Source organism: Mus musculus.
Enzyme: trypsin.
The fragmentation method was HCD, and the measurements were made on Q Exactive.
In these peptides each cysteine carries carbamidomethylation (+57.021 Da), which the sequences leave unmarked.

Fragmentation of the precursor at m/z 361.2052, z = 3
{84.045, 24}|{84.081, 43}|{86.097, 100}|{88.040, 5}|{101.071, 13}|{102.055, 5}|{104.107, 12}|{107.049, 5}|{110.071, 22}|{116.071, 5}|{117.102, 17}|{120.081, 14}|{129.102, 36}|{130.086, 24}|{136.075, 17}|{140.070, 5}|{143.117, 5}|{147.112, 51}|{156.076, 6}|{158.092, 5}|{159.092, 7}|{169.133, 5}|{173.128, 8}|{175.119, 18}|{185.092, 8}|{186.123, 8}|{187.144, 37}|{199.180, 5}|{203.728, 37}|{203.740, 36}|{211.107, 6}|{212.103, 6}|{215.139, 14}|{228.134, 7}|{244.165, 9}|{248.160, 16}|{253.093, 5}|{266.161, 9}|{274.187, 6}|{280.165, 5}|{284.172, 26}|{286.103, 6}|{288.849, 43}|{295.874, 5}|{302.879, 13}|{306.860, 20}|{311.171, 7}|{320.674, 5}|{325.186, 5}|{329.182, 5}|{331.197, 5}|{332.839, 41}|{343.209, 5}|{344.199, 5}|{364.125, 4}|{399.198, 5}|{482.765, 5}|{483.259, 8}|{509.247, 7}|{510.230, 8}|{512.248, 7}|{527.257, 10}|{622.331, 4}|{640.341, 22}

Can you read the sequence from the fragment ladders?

For precursor m/z 361.2052 and charge 3+: neutral mass 1080.594 Da.

y series (read from the C-terminus; start 19.018, water plus a proton):
y1 147.112: +128.094 = K
y2 284.172: +137.060 = H
y3 399.198: +115.026 = D
y4 527.257: +128.059 = Q
y5 640.341: +113.084 = L/I
Last y ion to whole peptide (MH+): 441.26 = a gap that this step does not resolve

Reading the b ions from the N-terminus, with a proton (1.007) as the start:
b2 228.134: +227.127 = possibly A + R, or L/I + N, or Q + V
b3 329.182: +101.048 = T

Across the two ladders, b 329.182 to the complement of y 640.341: 113.09 = L/I

Together the steps give <227.127>TLLQDHK, with each open stretch written as its mass. L stands for leucine or isoleucine, which have the same mass.

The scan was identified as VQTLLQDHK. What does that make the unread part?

VQ accounts for the 227.127 gap (calc. 227.127).
The peptide's calculated mass is 1080.593 Da.

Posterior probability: 0.99
Annotation:
147.112 → y1
284.172 → y2
399.198 → y3
527.257 → y4
640.341 → y5
320.674 → y5++
228.134 → b2
329.182 → b3
129.102 → y1-H2O
130.086 → y1-NH3
266.161 → y2-H2O
509.247 → y4-H2O
510.230 → y4-NH3
622.331 → y5-H2O
482.765 → y8-H2O++
483.259 → y8-NH3++
211.107 → b2-NH3
311.171 → b3-H2O
84.045 → immonium Q-NH3
84.081 → immonium K-NH3
86.097 → immonium L/I
88.040 → immonium D
101.071 → immonium Q
110.071 → immonium H